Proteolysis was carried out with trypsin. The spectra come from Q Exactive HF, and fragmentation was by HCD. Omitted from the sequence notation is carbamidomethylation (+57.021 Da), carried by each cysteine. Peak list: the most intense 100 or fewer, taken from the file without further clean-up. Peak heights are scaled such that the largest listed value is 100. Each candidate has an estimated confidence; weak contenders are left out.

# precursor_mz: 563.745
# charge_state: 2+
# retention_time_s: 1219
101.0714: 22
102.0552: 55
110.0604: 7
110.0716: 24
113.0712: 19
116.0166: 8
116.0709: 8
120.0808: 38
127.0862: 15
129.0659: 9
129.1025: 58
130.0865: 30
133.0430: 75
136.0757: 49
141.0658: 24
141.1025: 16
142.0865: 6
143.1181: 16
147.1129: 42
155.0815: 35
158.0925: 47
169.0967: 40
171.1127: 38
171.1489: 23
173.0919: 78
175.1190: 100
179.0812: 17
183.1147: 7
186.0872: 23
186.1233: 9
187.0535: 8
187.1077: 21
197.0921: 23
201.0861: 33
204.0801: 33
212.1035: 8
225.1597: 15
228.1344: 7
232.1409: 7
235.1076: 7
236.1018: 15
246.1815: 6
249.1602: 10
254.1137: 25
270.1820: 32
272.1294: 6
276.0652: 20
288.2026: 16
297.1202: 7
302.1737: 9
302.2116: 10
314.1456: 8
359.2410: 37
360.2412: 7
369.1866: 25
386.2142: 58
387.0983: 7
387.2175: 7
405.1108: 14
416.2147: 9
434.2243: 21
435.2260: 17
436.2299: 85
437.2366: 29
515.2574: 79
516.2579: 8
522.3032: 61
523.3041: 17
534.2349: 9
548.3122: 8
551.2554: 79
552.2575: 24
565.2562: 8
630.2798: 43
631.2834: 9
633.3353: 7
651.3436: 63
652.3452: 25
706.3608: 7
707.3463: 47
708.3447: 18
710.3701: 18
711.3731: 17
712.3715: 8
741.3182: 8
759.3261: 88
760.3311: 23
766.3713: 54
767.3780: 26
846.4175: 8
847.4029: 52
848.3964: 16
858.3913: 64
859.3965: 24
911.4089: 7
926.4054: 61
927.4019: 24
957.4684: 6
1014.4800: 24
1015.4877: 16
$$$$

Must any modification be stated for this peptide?
No, none.

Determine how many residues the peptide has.
9 residues long.

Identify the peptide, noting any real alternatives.
AECDEYAIR
Posterior probability: 0.99

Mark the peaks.
175.1190: y1
173.0919: a2
133.0430: immonium C(cam)
651.3436: y5
926.4054: y7
522.3032: y4
102.0552: immonium E
766.3713: y6
136.0757: immonium Y
158.0925: y1-NH3
359.2410: y3
201.0861: b2
767.3780: y6 iso1
652.3452: y5 iso1
927.4019: y7 iso1
523.3041: y4 iso1
288.2026: y2
360.2412: y3 iso1
633.3353: y5-H2O

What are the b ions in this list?
b2.

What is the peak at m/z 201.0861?
The peak at m/z 201.0861 is b2: the first 2 residues (AE), charge 1+.

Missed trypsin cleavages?
None present.